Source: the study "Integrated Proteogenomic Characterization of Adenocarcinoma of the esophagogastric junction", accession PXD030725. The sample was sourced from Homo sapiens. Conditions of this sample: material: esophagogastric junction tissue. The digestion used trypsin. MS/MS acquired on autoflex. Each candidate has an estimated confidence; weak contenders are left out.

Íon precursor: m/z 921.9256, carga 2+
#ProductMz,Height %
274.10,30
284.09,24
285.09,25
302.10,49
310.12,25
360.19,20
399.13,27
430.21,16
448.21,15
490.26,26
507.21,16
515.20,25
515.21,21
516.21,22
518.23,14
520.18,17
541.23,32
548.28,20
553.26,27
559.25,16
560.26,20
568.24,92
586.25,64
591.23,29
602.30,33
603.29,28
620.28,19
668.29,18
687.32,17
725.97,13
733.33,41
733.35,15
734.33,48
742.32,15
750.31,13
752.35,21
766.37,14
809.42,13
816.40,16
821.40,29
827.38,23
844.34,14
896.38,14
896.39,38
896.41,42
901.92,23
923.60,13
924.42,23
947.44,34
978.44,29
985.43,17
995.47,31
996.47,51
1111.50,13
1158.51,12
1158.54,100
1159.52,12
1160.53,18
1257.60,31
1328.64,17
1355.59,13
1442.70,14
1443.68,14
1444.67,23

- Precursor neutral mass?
  By the relation M = (m/z − 1.00728) × 2, M is 1841.837 Da.

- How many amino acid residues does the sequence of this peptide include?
  17 residues in total.

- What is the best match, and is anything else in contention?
  1. DGEVGGAVYVYMNQQGR (prob. 99%)

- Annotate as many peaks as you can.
  360.19 is y3 | 602.30 is y5 | 733.35 is y6 | 896.41 is y7 | 995.47 is y8 | 1158.54 is y9 | 1257.60 is y10 | 1328.64 is y11 | 1442.70 is y13 | 302.10 is b3 | 515.21 is b6 | 586.25 is b7 | 947.44 is b10 | 1355.59 is b13 | 978.44 is y8-NH3 | 827.38 is y15-NH3++ | 284.09 is b3-H2O | 568.24 is b7-H2O | 274.10 is a3

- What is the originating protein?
  Integrin alpha-6 (ITGA6, P23229), residues 383 to 399.